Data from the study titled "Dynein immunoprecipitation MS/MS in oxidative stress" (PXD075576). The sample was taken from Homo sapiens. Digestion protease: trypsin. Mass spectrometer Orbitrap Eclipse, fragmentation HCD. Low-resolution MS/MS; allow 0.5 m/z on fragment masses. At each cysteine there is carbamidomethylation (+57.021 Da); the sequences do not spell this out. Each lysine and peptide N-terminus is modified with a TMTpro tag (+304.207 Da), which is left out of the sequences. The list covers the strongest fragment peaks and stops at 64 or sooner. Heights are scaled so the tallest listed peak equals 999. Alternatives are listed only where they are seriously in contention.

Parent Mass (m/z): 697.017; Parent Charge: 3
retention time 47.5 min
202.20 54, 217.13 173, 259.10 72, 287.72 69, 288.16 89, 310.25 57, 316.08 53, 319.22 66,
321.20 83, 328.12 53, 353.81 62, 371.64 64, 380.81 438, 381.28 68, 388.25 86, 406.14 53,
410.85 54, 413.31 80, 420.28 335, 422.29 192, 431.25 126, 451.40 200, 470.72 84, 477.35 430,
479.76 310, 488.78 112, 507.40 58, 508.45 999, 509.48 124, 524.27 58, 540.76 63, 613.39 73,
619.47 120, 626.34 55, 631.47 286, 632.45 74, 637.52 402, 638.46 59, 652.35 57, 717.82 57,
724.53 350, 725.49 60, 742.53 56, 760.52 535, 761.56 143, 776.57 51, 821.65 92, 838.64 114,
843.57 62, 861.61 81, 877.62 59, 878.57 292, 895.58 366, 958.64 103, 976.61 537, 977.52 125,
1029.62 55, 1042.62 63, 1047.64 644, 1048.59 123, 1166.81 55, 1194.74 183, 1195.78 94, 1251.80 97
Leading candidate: DGPGETDAFGNSEGK
Est. probability: 0.99
Modifications: only the fixed ones; Elemental formula: C76[13C]14H139N19[15N]4O33; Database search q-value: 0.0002; Source protein: Glutaminase kidney isoform, mitochondrial (GLS, O94925); Protein positions: 107-121; Species: Homo sapiens; Stretches of unproven order: P3-G4
Interpreted peaks:
mz,ion
451.40,y1
508.45,y2
637.52,y3
319.22,y3++
724.53,y4
838.64,y5
895.58,y6
1042.62,y7
420.28,b1
477.35,b2
631.47,b4
760.52,b5
380.81,b5++
861.61,b6
976.61,b7
488.78,b7++
1047.64,b8
1194.74,b9
1251.80,b10
626.34,b10++
619.47,y3-H2O
877.62,y6-H2O
878.57,y6-NH3
613.39,b4-H2O
742.53,b5-H2O
843.57,b6-H2O
958.64,b7-H2O
479.76,b7-H2O++
1029.62,b8-H2O
509.48,y2 13C
632.45,b4 13C
638.46,y3 13C
725.49,y4 13C
761.56,b5 13C
977.52,b7 13C
1048.59,b8 13C
1195.78,b9 13C